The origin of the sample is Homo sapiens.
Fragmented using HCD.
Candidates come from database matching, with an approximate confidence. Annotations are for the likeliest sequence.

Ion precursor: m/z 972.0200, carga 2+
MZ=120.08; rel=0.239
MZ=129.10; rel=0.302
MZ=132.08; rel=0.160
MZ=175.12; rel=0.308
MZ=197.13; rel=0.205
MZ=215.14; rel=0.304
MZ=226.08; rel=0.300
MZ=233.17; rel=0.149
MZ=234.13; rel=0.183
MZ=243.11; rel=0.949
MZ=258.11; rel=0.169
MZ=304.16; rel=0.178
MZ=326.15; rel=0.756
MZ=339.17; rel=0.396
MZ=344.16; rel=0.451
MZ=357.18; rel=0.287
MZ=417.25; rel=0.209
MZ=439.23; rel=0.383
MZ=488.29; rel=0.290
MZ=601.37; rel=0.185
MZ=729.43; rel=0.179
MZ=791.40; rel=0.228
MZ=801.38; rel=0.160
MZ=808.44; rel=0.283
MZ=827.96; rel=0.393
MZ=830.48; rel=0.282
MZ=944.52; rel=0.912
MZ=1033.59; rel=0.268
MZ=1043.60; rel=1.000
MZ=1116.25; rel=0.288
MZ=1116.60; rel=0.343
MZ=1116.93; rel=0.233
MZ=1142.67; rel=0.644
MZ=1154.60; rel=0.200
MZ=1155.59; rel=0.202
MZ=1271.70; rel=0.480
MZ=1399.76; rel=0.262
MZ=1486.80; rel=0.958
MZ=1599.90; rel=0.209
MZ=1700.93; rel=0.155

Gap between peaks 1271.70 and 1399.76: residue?
The step is 128.06; glutamine (Q) has residue mass 128.06 and matches it.

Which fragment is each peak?
175.12 = y1 +R | 304.16 = y2 +E | 417.25 = y3 +L | 488.29 = y4 +A | 601.37 = y5 +L | 729.43 = y6 +Q | 830.48 = y7 +T | 944.52 = y8 +N | 1043.60 = y9 +V | 1142.67 = y10 +V | 1271.70 = y11 +E | 1399.76 = y12 +Q | 1486.80 = y13 +S | 1599.90 = y14 +L | 1700.93 = y15 +T | 243.11 = b2 +NQ | 344.16 = b3 +T | 801.38 = b7 | 226.08 = b2-NH3 | 326.15 = b3-H2O | 439.23 = b4-H2O | 197.13 = internal TL-H2O | 215.14 = internal TL | 258.11 = internal QE | 339.17 = internal QEV-H2O | 357.18 = internal QEV

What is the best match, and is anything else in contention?
NQTLSQEVVNTQLALER, probability 99%

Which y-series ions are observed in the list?
y1, y2, y3, y4, y5, y6, y7, y8, y9, y10, y11, y12, y13, y14 and y15.

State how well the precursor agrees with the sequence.
Referenced to the computed m/z of 972.0133, the error is +6.9 ppm.

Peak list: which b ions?
b2, b3 and b7.